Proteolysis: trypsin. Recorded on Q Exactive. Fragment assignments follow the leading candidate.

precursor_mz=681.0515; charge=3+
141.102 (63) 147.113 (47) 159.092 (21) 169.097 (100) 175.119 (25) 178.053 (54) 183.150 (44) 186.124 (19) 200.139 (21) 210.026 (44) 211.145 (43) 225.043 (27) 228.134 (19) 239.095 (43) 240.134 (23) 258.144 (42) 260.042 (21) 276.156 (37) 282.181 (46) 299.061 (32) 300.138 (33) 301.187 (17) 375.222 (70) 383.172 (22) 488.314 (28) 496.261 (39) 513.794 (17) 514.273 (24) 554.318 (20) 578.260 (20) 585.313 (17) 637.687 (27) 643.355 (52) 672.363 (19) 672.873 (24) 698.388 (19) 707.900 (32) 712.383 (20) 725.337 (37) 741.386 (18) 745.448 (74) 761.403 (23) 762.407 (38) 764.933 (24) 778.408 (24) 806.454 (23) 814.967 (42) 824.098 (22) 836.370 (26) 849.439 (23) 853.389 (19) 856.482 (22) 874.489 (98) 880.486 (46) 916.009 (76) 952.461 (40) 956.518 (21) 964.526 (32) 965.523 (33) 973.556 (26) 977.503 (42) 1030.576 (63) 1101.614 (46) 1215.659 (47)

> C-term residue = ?
K (lysine).

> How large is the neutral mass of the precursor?
Mass (neutral) 2040.133 Da, computed as (m/z − 1.00728) × 3.

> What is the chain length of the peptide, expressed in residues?
Length: 20 residues.

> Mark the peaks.
169.097,int PA
874.489,y8
916.009,y18++
745.448,y7
375.222,y3
141.102,int PA-CO
1030.576,y10
643.355,y19+++
147.113,y1
1215.659,y12
282.181,b3
1101.614,y11
880.486,y17++
183.150,a2
211.145,b2
258.144,y2-H2O
814.967,y16++
496.261,b5-H2O
276.156,y2
300.138,int PAM
707.900,y14++
964.526,y19++
488.314,y4
973.556,y9
514.273,b5
806.454,y16-NH3++
856.482,y8-H2O
200.139,int AK
228.134,int AGV
698.388,b7

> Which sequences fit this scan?
IPAMTIAKNAGVEGSLIVEK [99%]
Likely interfering peptide: KVTQSAYAQIVQFGMNEK/3 at m/z 681.35, with y5 578.260, b7 778.408, y7 853.389, y8 952.461, b9 977.503